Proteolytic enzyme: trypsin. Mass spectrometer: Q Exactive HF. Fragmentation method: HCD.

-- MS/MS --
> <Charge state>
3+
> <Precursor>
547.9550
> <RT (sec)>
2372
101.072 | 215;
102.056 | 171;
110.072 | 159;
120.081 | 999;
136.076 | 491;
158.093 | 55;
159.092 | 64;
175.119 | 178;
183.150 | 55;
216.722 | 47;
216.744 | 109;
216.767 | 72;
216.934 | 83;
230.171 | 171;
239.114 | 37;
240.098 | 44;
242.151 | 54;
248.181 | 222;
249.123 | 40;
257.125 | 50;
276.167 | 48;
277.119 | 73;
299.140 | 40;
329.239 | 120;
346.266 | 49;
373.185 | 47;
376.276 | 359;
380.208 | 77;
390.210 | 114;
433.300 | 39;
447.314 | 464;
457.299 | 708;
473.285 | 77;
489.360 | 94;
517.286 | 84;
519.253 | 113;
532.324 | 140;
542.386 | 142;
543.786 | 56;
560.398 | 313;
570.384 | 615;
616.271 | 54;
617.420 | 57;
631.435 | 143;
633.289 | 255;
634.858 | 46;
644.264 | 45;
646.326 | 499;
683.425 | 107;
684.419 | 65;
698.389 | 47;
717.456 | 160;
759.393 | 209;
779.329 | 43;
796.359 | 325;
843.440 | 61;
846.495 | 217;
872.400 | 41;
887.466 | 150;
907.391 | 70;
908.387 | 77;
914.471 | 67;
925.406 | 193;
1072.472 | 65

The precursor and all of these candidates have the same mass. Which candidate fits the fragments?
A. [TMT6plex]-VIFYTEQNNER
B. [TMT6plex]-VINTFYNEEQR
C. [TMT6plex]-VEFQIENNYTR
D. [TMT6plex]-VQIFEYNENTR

D

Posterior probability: 0.99
Assignments:
175.119,y1
276.167,y2
390.210,y3
519.253,y4
796.359,y6
925.406,y7
1072.472,y8
329.239,b1
457.299,b2
570.384,b3
717.456,b4
846.495,b5
158.093,y1-NH3
373.185,y3-NH3
616.271,y5-NH3
779.329,y6-NH3
907.391,y7-H2O
542.386,a3
242.151,internal-QI
249.123,internal-FE-CO
277.119,internal-FE
101.072,Imm-Q
102.056,Imm-E
120.081,Imm-F
136.076,Imm-Y
230.171,intact tag
908.387,y7-H2O+i